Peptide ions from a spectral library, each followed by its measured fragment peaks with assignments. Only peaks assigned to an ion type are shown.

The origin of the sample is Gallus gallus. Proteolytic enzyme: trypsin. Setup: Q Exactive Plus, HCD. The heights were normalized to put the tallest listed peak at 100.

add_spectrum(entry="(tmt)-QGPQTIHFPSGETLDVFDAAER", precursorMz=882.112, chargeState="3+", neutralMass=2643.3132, masses=[110.071, 120.081, 175.118, 230.169, 257.139, 285.134, 358.228, 371.157, 415.250, 446.235, 496.279, 569.812, 640.360, 708.330, 713.413, 723.397, 741.407, 807.397, 826.497, 836.481, 854.491, 919.463, 922.423, 991.550, 1035.509, 1136.556, 1138.617, 1322.621, 1409.650, 1506.703, 1653.773], heights=[100, 6, 10, 6, 10, 8, 8, 5, 7, 34, 49, 7, 12, 6, 5, 13, 40, 18, 11, 9, 66, 5, 9, 13, 5, 8, 5, 7, 9, 49, 6], ion=["immonium H", "immonium F", "y(1)+", "whole tag", "int. HF-CO", "int. HF", "b(1)+", "int. PSGE", "b(2)+", "y(4)+", "b(7)++", "b(8)++", "b(4)+", "y(6)+", "a(5)+", "b(5)-H2O+", "b(5)+", "y(7)+", "a(6)+", "b(6)-H2O+", "b(6)+", "b(15)++", "y(8)+", "b(7)+", "y(9)+", "y(10)+", "b(8)+", "y(12)+", "y(13)+", "y(14)+", "y(15)+"])
Estimated confidence: near certain, 99%

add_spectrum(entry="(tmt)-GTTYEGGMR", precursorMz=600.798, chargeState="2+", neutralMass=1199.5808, masses=[104.053, 112.087, 136.076, 158.093, 175.119, 230.170, 259.196, 287.191, 289.132, 346.153, 388.238, 403.176, 420.202, 489.283, 549.239, 591.791, 624.354, 652.348, 712.309, 753.394, 781.389, 813.352, 838.420, 867.437, 895.435, 914.403], heights=[39, 15, 21, 38, 100, 64, 11, 23, 25, 17, 20, 14, 100, 40, 9, 20, 22, 38, 18, 14, 49, 15, 31, 11, 84, 10], ion=["immonium M", "immonium R-NH3", "immonium Y", "y(1)-NH3+", "y(1)+", "whole tag", "a(1)+", "b(1)+", "y(2)-NH3+", "y(3)-NH3+", "b(2)+", "y(4)-NH3+", "y(4)+", "b(3)+", "y(5)+", "prec-H2O++", "a(4)+", "b(4)+", "y(6)+", "a(5)+", "b(5)+", "y(7)+", "b(6)+", "a(7)+", "b(7)+", "y(8)+"])
Estimated confidence: near certain, 99%

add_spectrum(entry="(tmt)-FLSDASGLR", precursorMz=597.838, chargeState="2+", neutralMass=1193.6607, masses=[112.087, 120.081, 158.092, 175.119, 230.170, 271.175, 328.196, 349.243, 377.237, 490.319, 503.292, 588.831, 692.380, 705.352, 763.419, 818.431, 850.451, 889.457, 907.472], heights=[10, 12, 34, 100, 97, 14, 9, 19, 36, 21, 91, 16, 73, 18, 16, 27, 14, 12, 39], ion=["immonium R-NH3", "immonium F", "y(1)-NH3+", "y(1)+", "whole tag", "y(2)-NH3+", "y(3)-NH3+", "a(1)+", "b(1)+", "b(2)+", "y(5)+", "prec-H2O++", "b(4)+", "y(7)+", "b(5)+", "y(8)+", "b(6)+", "b(7)-H2O+", "b(7)+"])
Estimated confidence: near certain, 99%

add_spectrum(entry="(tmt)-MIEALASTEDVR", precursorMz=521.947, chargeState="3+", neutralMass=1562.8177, masses=[102.055, 158.092, 175.118, 230.169, 274.186, 361.209, 389.213, 474.292, 518.256, 575.340, 603.335, 619.303, 646.376, 674.372, 706.335, 759.355, 777.370, 787.458], heights=[12, 6, 26, 43, 85, 18, 9, 26, 9, 7, 70, 12, 10, 100, 36, 7, 26, 24], ion=["immonium E", "y(1)-NH3+", "y(1)+", "whole tag", "y(2)+", "b(1)+", "y(3)+", "b(2)+", "y(4)+", "a(3)+", "b(3)+", "y(5)+", "a(4)+", "b(4)+", "y(6)+", "y(7)-H2O+", "y(7)+", "b(5)+"])
Estimated confidence: near certain, 99%